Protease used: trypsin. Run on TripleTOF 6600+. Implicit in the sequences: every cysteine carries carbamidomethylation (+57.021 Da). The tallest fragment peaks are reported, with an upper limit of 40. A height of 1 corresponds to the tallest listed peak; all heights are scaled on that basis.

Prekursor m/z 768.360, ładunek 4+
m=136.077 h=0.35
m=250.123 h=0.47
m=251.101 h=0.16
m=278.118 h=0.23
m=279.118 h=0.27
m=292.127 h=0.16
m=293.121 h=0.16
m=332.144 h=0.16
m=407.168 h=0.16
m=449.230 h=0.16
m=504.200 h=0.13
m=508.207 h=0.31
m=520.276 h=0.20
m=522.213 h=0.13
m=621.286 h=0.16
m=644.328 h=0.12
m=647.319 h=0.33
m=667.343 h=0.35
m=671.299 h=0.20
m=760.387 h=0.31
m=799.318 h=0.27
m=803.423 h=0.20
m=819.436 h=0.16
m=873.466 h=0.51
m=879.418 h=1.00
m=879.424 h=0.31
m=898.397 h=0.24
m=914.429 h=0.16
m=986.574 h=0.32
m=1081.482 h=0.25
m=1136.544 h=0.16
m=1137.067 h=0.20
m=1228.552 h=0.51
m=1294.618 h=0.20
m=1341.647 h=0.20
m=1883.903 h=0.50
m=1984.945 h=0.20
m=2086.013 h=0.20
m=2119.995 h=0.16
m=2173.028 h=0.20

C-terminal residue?
Lysine, written K.

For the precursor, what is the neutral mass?
3069.411 Da, which is the difference m/z − 1.00728 multiplied by 4.

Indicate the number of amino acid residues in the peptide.
27 residues in total.

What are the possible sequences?
NYETYQVSTTGEIDKLFSDPDFATNSK [99%]

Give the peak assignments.
136.077 [immonium Y], 250.123 [a2], 278.118 [b2], 292.127 [int(YQ)], 449.230 [y4], 508.207 [b4], 520.276 [y5], 667.343 [y6], 799.318 [b6], 879.418 [y8], 898.397 [b7], 1081.482 [y10], 1136.544 [y21^2], 1228.552 [y11], 1341.647 [y12], 1883.903 [y17], 1984.945 [y18], 2086.013 [y19], 2173.028 [y20]

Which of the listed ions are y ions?
y4, y5, y6, y8, y10, y11, y12, y17, y18, y19, y20 and y21.

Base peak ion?
The identity of the m/z 879.418 peak is y8: the last 8 residues (PDFATNSK), charge 1+.

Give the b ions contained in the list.
b2, b4, b6 and b7.

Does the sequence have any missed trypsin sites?
1 in total, after K15.